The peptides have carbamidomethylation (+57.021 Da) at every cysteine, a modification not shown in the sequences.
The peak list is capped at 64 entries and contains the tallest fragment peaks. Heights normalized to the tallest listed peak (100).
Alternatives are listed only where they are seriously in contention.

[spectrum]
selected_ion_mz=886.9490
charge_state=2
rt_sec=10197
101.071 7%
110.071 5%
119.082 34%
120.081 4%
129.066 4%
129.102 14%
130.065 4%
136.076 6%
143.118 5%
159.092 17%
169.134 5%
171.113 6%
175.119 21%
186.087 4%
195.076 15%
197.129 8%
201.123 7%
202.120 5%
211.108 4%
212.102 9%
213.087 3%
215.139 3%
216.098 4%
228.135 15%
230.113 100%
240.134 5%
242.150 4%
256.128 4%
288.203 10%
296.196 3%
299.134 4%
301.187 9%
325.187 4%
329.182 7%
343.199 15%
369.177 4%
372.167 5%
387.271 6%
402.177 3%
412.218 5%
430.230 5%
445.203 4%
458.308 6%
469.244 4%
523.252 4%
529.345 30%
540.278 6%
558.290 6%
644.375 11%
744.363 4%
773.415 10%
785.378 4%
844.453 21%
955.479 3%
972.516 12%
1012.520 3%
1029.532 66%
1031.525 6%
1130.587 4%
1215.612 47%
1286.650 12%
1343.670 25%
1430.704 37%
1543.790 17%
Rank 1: TQLSGAWGQAEDAAVLR
Estimated probability: 0.99
Calculated mass: 1771.8853 Da
Error: -1.1 ppm
Backbone bonds with an ion: 15 of 16
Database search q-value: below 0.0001
Protein match: Periplasmic chaperone PpiD (L490_2826, A0ABR4RAZ9)
Residues: 608-624
Species: Bordetella bronchiseptica
Observed mass: 1771.883 Da
Order not fixed by the main ion series: T1-Q2
Ion assignments:
- 101.071: Imm-Q
- 129.066: int GA
- 143.118: int AV-CO
- 159.092: Imm-W
- 171.113: int AV
- 175.119: y1
- 186.087: int GQ
- 201.123: int LS
- 202.120: a2
- 212.102: b2-H2O
- 213.087: b2-NH3
- 216.098: int SGA
- 230.113: b2
- 242.150: int QL
- 288.203: y2
- 325.187: b3-H2O
- 329.182: int QLS
- 343.199: b3
- 372.167: int WGQ
- 387.271: y3
- 402.177: int SGAW
- 412.218: b4-H2O
- 430.230: b4
- 458.308: y4
- 469.244: b5-H2O
- 529.345: y5
- 540.278: b6-H2O
- 558.290: b6
- 644.375: y6
- 744.363: b7
- 773.415: y7
- 844.453: y8
- 955.479: y9-NH3
- 972.516: y9
- 1029.532: y10
- 1215.612: y11
- 1286.650: y12
- 1343.670: y13
- 1430.704: y14
- 1543.790: y15

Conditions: Source species: Bordetella bronchiseptica. Sample details: material: cells; medium: Stainer-Scholte medium. Proteolytic enzyme: trypsin. The measurements were made on Q Exactive.